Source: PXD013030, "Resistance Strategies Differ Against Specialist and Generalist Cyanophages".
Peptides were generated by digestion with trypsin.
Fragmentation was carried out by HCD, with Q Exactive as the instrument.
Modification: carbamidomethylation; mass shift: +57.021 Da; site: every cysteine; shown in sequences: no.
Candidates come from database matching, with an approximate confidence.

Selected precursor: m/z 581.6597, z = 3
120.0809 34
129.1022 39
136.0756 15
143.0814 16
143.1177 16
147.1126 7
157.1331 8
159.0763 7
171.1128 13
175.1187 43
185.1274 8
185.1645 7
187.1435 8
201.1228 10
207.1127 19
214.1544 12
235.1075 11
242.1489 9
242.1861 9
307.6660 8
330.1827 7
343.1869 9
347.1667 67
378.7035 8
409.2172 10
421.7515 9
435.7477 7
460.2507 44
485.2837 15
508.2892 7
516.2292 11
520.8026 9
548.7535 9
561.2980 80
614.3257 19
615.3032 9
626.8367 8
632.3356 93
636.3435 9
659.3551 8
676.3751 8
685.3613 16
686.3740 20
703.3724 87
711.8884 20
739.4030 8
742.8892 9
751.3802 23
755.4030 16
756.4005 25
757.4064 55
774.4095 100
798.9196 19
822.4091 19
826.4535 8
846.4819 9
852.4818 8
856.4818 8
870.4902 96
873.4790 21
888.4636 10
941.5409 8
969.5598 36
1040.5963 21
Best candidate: LKITDDALVAAATLGDR
Estimated probability: 98%
Mods: none | Explained intensity: 71% | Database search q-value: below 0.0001 | Precursor neutral mass: 1741.957 Da | Residues the ladder does not order: L1-K2, I3-D6, G15-D16
Marked peaks: 143.08: int. AA; 143.12: int. VA-CO; 157.13: int. AL-CO; 171.11: int. VA; 175.12: y1; 185.13: int. AL; 242.15: int. VAA; 242.19: b2; 307.67: y6-H2O++; 343.19: y7-H2O++; 347.17: y3; 378.70: y8-H2O++; 435.75: b8++; 460.25: y4; 485.28: b9++; 520.80: b10++; 561.30: y5; 614.33: y6-H2O; 615.30: y6-NH3; 632.34: y6; 685.36: y7-H2O; 686.37: b6; 703.37: y7; 739.40: b7-H2O; 742.89: y15-NH3++; 756.40: y8-H2O; 757.41: b7; 774.41: y8; 852.48: b8-H2O; 870.49: b8; 873.48: y9; 969.56: b9; 1040.60: b10